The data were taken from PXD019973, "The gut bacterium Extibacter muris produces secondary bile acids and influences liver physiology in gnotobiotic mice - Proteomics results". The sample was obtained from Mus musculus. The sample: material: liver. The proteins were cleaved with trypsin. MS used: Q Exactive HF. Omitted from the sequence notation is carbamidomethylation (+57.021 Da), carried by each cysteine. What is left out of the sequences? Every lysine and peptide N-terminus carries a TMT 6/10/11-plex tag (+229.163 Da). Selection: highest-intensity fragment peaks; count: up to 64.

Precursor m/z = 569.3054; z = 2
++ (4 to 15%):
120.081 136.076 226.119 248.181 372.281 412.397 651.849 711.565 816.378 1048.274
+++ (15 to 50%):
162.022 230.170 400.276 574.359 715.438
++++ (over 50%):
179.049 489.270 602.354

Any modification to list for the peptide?
No modification to report.

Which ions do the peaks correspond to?
b3+ = 602.35; b2+ = 489.27; y1+ = 179.05; intact tag = 230.17; a3+ = 574.36; b4+ = 715.44

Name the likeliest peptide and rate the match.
{"MQLIMLC": "fairly high"}

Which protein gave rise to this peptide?
Glutathione S-transferase Mu 1 (Gstm1, P10649), residues 109 to 115.

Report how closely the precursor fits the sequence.
Referenced to the computed m/z of 569.3052, the error is +0.3 ppm.